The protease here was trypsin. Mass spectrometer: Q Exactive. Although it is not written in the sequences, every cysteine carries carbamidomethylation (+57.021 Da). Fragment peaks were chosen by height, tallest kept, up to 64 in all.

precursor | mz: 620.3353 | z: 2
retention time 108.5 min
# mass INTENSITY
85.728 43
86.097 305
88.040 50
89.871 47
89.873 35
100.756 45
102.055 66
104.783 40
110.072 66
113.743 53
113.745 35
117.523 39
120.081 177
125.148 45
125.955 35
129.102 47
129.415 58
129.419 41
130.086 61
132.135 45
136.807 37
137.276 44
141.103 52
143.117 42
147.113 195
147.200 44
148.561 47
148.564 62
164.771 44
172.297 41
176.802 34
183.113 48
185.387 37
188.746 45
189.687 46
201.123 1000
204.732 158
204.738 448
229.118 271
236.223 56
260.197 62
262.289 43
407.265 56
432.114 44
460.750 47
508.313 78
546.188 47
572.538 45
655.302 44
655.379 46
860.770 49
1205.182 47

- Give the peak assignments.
  y1 (147.113); y2 (260.197); y3 (407.265); y4 (508.313); y5 (655.379); b2 (229.118); y1-H2O (129.102); y1-NH3 (130.086); a1 (88.040); a2 (201.123); L/I immonium (86.097); E immonium (102.055); F immonium (120.081)

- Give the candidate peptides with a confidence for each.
  DLENLFTFLK (prob. 0.99)

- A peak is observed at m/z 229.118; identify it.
  The ion observed at m/z 229.118 is b2. It represents the first 2 residues (DL), charge 1+.

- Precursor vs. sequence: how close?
  Calculated m/z: 620.3346; error: +1.1 ppm.

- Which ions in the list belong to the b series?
  b2.